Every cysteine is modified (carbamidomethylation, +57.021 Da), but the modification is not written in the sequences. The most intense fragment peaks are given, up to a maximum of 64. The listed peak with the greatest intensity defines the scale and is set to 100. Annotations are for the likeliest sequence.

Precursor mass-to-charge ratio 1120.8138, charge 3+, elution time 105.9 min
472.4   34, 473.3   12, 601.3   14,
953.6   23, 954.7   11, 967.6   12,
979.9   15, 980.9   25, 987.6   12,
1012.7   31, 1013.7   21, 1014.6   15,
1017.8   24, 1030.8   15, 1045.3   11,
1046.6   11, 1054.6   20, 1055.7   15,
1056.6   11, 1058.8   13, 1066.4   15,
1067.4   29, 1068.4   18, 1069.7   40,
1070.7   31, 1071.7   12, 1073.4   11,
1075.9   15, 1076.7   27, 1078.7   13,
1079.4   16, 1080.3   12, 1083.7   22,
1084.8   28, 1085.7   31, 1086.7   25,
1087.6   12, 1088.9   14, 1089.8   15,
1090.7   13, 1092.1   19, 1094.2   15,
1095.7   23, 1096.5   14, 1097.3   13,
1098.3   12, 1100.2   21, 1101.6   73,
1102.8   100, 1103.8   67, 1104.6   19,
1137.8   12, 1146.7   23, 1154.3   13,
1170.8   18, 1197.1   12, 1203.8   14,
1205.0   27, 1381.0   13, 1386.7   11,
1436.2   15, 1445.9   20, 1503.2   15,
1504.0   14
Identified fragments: none made
Sequence: not identified
Precursor neutral mass: 3359.420 Da

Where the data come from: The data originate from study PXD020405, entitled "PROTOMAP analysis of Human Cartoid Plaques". Material from Homo sapiens was analysed. Sample details: material: carotid atherosclerotic plaque tissue; clinical group: carotid atherosclerosis; method: SDS-PAGE in-gel tryptic digest, label-free LC-MS/MS; fraction: gel band 1. Cleaved with trypsin. MS2 fragmentation method: CID. Fragment tolerance: 0.5 m/z.